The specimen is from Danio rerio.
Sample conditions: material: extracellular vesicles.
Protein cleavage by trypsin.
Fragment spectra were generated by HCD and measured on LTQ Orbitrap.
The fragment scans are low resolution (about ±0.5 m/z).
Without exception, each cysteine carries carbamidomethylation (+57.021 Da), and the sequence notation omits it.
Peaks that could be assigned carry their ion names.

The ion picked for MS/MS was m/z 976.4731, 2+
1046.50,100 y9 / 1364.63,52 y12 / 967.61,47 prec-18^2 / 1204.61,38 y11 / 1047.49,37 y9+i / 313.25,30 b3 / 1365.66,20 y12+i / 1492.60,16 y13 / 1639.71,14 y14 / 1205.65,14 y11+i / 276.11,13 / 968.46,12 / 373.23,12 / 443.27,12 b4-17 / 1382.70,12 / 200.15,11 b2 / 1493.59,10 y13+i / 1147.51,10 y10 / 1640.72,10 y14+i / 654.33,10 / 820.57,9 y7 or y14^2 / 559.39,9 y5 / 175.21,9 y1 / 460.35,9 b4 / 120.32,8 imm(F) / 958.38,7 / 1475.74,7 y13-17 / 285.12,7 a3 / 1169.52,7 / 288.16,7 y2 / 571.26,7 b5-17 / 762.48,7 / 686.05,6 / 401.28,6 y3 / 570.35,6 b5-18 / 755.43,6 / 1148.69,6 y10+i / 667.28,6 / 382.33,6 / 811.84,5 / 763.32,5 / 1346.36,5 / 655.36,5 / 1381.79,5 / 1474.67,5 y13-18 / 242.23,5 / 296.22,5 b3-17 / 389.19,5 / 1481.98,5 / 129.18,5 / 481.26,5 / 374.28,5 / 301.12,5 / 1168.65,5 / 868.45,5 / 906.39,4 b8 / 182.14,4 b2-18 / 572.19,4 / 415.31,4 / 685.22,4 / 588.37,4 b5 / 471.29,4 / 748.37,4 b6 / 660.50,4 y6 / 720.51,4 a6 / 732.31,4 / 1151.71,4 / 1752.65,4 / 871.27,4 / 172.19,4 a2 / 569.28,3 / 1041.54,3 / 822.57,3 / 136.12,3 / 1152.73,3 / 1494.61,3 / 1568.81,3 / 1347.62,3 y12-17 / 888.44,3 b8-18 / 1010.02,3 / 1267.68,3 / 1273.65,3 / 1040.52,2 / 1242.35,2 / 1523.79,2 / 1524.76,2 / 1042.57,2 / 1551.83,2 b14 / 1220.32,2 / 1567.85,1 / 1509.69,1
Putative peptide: QALFQCGTPECTSAILR
Estimated probability: 99%
Chemical formula: C82H134N24O27S2; Error: +1.3 ppm; Backbone bonds with an ion: 12 of 16; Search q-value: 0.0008; Measured neutral mass: 1950.932 Da; Cleavage: one end was not made by the enzyme